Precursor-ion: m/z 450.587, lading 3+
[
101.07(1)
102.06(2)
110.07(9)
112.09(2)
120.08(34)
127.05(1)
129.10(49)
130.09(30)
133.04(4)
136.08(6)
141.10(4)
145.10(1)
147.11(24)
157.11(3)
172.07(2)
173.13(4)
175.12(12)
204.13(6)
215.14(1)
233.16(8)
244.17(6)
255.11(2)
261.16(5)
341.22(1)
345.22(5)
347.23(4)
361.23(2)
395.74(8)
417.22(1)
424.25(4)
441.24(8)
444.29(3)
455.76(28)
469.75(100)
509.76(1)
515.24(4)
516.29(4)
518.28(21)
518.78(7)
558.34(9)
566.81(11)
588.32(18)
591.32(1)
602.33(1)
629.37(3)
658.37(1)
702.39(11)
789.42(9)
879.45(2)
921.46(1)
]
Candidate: RPRPTIC[Carbamidomethyl]GPPAK [near certain, 99%]
Formula: C58H100N20O15S | Theoretical neutral mass: 1348.7398 Da | Bond coverage: 6 of 11 | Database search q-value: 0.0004
Fragment assignments: 112.09 (Imm-R-NH3), 129.10 (y1-H2O), 130.09 (y1-NH3), 133.04 (Imm-C(cam)), 147.11 (y1), 215.14 (internal TI), 361.23 (b6²⁺), 441.24 (b7²⁺), 469.75 (b8²⁺), 509.76 (b9-NH3²⁺), 518.28 (b9²⁺), 566.81 (b10²⁺), 588.32 (y11-H2O²⁺), 602.33 (b11²⁺), 921.46 (b8-NH3)

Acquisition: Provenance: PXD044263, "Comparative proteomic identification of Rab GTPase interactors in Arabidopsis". This sample is of Arabidopsis thaliana origin. Sample details: strain: Col-0; material: roots; treatment: naphthyl acetic acid; dose: 5 µM; time: 3 days after treatment (17 days growth); medium: 0.3x Murashige and Skoog, 1% sucrose, liquid; extract: anti-GFP co-immunoprecipitation of crosslinked microsomes. Proteins were cut into peptides with trypsin. The peptides were measured on Q Exactive.